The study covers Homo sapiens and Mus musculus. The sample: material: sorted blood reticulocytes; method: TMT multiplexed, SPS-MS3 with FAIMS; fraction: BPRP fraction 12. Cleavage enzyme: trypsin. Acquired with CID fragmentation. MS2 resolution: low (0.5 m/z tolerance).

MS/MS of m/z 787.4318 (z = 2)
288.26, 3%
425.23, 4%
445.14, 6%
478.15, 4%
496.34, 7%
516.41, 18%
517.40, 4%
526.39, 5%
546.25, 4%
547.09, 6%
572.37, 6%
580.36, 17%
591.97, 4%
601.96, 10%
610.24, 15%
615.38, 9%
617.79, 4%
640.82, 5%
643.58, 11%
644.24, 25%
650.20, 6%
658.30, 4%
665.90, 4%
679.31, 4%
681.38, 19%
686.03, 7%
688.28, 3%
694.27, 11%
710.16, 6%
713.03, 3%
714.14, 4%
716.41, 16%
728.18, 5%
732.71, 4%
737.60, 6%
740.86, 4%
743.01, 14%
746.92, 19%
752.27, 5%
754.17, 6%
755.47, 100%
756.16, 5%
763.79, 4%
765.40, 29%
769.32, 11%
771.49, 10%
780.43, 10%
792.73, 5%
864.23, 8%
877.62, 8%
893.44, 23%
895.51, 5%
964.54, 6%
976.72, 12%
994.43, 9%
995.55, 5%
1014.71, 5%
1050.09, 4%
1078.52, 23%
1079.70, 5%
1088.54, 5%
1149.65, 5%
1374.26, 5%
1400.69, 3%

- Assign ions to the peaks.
  644.24: y10 2+ | 893.44: y6 | 1078.52: y8 | 681.38: b7 | 580.36: y3 | 610.24: b6 | 694.27: y11 2+ | 780.43: y5 | 994.43: b10 | 496.34: b5 | 964.54: y7 | 1079.70: y8 iso1 | 1149.65: y9 | 995.55: b10 iso1 | 895.51: b9 | 679.31: y4 | 478.15: b5-H2O | 425.23: b4 | 288.26: b3

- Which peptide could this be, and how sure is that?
  SVTHANALTVM[+15.9949]GK[+229.1629]
Confidence in the match: firm